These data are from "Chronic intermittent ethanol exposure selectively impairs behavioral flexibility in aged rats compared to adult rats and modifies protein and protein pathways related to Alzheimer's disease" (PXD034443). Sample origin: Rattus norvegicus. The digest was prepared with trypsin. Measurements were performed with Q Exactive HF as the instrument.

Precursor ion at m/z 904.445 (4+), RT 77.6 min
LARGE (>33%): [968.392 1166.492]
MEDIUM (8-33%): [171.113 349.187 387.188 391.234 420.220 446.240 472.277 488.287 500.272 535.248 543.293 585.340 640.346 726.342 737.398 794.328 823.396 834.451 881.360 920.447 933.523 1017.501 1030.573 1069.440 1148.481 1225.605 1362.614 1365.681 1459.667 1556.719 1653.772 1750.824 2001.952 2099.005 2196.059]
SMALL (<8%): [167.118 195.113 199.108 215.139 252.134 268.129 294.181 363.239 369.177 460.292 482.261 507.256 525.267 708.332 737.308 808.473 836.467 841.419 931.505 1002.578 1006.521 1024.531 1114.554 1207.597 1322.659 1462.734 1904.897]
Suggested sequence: ELSGLPSGPSVGSGPPPPPPGPPPPPVPTSSGSDDSASR (0.99)
Calculated monoisotopic mass: 3613.7536 Da
Intensity explained: 75%
Protein match: Adenylyl cyclase-associated protein 1 (Cap1, Q08163)
Location: 215-253
Protein's organism: Rattus norvegicus
Measured neutral mass: 3613.751 Da
Residues the ladder does not order: E1-G4, P6-V11, G12-G14, P20-G21, P26-V27, S33-D34, S36-R39
Assignments:
- y4, 420.220
- y5, 535.248
- y5²⁺, 268.129
- y7, 737.308
- y8, 794.328
- y9, 881.360
- y10, 968.392
- y11, 1069.440
- y12, 1166.492
- y14, 1362.614
- y15, 1459.667
- y16, 1556.719
- y17, 1653.772
- y18, 1750.824
- y20, 1904.897
- y21, 2001.952
- y22, 2099.005
- y23, 2196.059
- b4, 387.188
- b5, 500.272
- b11, 1024.531
- b14, 1225.605
- b15, 1322.659
- y12-H2O, 1148.481
- b4-H2O, 369.177
- b5-H2O, 482.261
- b11-H2O, 1006.521
- b14-H2O, 1207.597
- a2, 215.139
- a5, 472.277
- PP-CO internal, 167.118
- GL internal, 171.113
- PP internal, 195.113
- PT internal, 199.108
- GPP internal, 252.134
- PPV internal, 294.181
- GPPP internal, 349.187
- PPPV internal, 391.234
- PPPPG internal, 446.240
- PPPPV internal, 488.287
- PSGPSV internal, 525.267
- PPPPPG internal, 543.293
- PPPPPV internal, 585.340